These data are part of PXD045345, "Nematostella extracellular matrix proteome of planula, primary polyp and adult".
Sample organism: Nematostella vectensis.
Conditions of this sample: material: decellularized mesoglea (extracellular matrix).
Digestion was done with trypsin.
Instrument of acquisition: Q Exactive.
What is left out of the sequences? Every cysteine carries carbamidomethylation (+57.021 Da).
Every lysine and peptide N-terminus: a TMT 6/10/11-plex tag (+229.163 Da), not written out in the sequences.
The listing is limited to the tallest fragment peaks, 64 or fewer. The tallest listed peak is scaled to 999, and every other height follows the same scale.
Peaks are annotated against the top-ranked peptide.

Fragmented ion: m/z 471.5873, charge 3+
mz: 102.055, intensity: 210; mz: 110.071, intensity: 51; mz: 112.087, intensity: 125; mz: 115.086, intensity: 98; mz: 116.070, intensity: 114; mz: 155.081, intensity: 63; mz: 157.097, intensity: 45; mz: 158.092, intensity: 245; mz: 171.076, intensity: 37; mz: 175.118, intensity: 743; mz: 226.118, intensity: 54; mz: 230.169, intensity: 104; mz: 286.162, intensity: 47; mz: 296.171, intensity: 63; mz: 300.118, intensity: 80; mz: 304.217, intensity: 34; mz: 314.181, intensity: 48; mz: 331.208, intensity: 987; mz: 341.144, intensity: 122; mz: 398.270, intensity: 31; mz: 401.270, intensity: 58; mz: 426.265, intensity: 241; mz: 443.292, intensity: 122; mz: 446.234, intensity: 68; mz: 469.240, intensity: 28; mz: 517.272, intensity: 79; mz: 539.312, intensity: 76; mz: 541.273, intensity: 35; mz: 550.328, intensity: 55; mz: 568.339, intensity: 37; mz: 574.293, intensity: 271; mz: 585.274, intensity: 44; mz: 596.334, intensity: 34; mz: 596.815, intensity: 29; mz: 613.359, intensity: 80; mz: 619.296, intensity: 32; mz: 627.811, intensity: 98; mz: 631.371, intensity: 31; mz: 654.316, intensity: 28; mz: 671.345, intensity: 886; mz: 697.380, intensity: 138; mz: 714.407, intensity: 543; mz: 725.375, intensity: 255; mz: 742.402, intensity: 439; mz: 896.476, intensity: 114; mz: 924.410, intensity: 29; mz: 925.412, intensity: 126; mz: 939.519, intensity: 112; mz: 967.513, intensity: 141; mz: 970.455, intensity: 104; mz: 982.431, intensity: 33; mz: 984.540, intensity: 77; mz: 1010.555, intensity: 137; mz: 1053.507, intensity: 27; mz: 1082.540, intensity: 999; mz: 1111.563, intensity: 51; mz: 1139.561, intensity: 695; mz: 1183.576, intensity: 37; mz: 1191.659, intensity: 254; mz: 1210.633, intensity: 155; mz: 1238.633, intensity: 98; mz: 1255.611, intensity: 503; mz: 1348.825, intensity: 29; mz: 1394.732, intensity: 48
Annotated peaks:
b9	1082.54
y3	331.21
y7	671.35
y1	175.12
b10	1139.56
a5	714.41
b5	742.40
y6	574.29
b5-NH3	725.38
y1-NH3	158.09
b2-NH3	426.27
Imm-E	102.06
a11	1210.63
b8	967.51
Imm-R-NH3	112.09
int(GEPG)	341.14
b2	443.29
b7	896.48
a8	939.52
y10	970.46
tag ion	230.17
b11	1238.63
int(P[Oxidation]GE)	300.12
b4	613.36
y5	517.27
b3-NH3	539.31
y4	446.23
int(PG)	155.08
int(PGA)	226.12
a10	1111.56
y3-NH3	314.18
int(GV)	157.10
int(P[Oxidation]G)	171.08
b4-NH3	596.33
y7-NH3	654.32
Putative peptide: GRP[Oxidation]GEPGADGVR
Conf.: 75%
Other candidates: none of these [25%]
Measured neutral mass: 1411.740 Da